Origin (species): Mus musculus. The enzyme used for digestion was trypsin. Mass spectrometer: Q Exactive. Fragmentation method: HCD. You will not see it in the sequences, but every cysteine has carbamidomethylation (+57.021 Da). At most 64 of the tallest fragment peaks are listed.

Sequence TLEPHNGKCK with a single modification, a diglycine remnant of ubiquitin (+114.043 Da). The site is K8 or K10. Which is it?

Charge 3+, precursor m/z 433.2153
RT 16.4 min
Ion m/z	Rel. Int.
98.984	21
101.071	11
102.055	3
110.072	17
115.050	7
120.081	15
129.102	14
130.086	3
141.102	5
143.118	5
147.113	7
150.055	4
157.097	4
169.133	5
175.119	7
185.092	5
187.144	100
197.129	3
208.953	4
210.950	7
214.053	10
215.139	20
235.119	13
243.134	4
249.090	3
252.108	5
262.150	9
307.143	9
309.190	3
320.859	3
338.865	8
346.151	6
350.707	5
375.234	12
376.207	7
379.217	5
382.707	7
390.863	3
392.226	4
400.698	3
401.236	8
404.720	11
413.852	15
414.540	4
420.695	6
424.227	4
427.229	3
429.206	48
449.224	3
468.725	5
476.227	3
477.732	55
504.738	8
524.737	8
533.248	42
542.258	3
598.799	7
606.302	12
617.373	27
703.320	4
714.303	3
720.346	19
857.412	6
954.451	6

K8 fits y(1) at 147.113 and y(2) at 307.143; the alternative, K10, fails to. The modified residue is K8: TLEPHNGK(gg)CK.

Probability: 99%
Peak assignments:
102.055,immonium E
110.072,immonium H
129.102,y(1)-18
130.086,y(1)-17
147.113,y(1)
187.144,a(2)
197.129,b(2)-18
215.139,b(2)
235.119,int PH
243.134,int LE
252.108,int HN
307.143,y(2)
420.695,y(6)-17(2+)
429.206,y(6)(2+)
477.732,y(7)(2+)
533.248,y(8)-18(2+)
542.258,y(8)(2+)
598.799,y(9)(2+)
606.302,y(4)
703.320,y(5)-17
720.346,y(5)
857.412,y(6)
954.451,y(7)